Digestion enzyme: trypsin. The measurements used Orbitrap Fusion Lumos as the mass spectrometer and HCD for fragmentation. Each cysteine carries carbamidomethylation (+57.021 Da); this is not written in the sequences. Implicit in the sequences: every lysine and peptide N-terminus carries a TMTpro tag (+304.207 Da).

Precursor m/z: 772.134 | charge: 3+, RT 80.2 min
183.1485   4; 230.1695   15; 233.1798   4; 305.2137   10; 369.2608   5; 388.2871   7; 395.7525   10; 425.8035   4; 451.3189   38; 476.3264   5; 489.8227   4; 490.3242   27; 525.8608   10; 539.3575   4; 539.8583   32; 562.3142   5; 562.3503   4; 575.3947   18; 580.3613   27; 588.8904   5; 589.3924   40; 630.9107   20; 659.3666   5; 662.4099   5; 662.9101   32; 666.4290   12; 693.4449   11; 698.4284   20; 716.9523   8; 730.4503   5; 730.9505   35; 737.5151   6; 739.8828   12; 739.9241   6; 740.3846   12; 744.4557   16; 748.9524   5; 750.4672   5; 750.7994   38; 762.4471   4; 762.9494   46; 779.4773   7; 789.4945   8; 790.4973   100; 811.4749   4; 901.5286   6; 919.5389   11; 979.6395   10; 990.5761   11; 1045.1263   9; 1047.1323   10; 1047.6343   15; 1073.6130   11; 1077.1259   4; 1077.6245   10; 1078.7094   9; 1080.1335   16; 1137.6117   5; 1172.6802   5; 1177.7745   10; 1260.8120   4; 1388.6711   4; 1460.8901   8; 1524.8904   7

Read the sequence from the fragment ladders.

The 3+ precursor ion, m/z 772.134, has neutral mass 2313.380 Da.

The y ladder begins at 19.018 (water plus a proton) and is read from the C-terminus:
y1 451.3189: +432.3011 = K(+304.21)
y2 580.3613: +129.0424 = E
y3 693.4449: +113.0836 = L/I
y4 790.4973: +97.0524 = P
y5 919.5389: +129.0416 = E
y6 990.5761: +71.0372 = A
y7 1137.6117: +147.0356 = M(+15.99)
Subtracting the last y ion from MH+: 1176.78 = a gap of unknown composition

b ions in order from the N-terminus, measured from a proton (1.007):
b1 737.5151: +736.5078 = K(+304.21) with the terminal +304.21
b3 979.6395: +242.1244 = a gap (could be E + L/I, in either order)
b4 1078.7094: +99.0699 = V
b5 1177.7745: +99.0651 = V
b ion 1524.8904: +347.1159 = a gap of unknown composition

Partial sequence: K[242.1244]VVM(ox)AEPLEK. L stands for leucine or isoleucine, which have the same mass.

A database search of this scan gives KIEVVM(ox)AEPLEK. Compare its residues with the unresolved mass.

IE weighs 242.127, for the gap of 242.1244.
Its calculated mass is 2313.380 Da, and the precursor gives 2313.380.

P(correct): 99%
Ions assigned: 305.2137 intact tag, 369.2608 b1++, 395.7525 y4++, 425.8035 b2++, 451.3189 y1, 490.3242 b3++, 539.8583 b4++, 562.3503 y2-H2O, 580.3613 y2, 589.3924 b5++, 659.3666 y9-H2O++, 662.9101 b6++, 693.4449 y3, 698.4284 b7++, 737.5151 b1, 750.7994 precursor-CH4SO+++, 762.9494 b8++, 790.4973 y4, 811.4749 b9++, 901.5286 y5-H2O, 919.5389 y5, 979.6395 b3, 990.5761 y6, 1073.6130 y7-CH4SO, 1078.7094 b4, 1137.6117 y7, 1172.6802 y8-CH4SO, 1177.7745 b5, 1260.8120 b6-CH4SO, 1460.8901 b8-CH4SO, 1524.8904 b8